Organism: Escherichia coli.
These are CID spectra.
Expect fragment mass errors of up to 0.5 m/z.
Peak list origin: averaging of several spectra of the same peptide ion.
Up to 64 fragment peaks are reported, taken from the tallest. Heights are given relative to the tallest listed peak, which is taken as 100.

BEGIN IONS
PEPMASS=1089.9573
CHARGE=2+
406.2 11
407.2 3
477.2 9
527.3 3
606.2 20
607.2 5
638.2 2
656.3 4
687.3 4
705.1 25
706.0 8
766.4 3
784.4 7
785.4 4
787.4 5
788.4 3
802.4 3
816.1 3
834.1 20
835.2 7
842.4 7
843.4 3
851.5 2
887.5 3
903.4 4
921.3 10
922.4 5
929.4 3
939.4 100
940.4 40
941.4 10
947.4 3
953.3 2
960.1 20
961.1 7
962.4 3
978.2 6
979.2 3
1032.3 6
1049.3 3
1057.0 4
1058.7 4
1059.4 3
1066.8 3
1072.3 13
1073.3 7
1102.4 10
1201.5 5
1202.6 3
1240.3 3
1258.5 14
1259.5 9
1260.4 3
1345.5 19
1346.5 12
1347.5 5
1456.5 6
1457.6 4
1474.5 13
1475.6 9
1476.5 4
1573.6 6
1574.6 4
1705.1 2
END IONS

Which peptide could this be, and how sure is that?
Q[-17.0265]YMAEVESGVYPGEEHSFH
Conf.: secure

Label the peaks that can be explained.
b3+	406.2
b3+ 13C	407.2
b4+	477.2
y4+	527.3
b5+	606.2
b5+ 13C	607.2
y5-H2O+	638.2
y5+	656.3
b6-H2O+	687.3
b6+	705.1
b6+ 13C	706.0
y14++	787.4
b7+	834.1
b7+ 13C	835.2
y7+	842.4
y7+ 13C	843.4
y16++	887.5
b8-H2O+	903.4
b8+	921.3
b8+ 13C	922.4
y8+	939.4
y8+ 13C	940.4
b9+	978.2
b9+ 13C	979.2
b10-H2O+	1059.4
y9+	1102.4
y10+	1201.5
y10+ 13C	1202.6
y11+	1258.5
y11+ 13C	1259.5
y12+	1345.5
y12+ 13C	1346.5
y13-H2O+	1456.5
y13-H2O+ 13C	1457.6
y13+	1474.5
y13+ 13C	1475.6
y14+	1573.6
y14+ 13C	1574.6

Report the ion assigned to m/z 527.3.
The peak at m/z 527.3 is y4+: the last 4 residues (HSFH), charge 1+.

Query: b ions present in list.
b3, b4, b5, b6, b7, b8 and b9.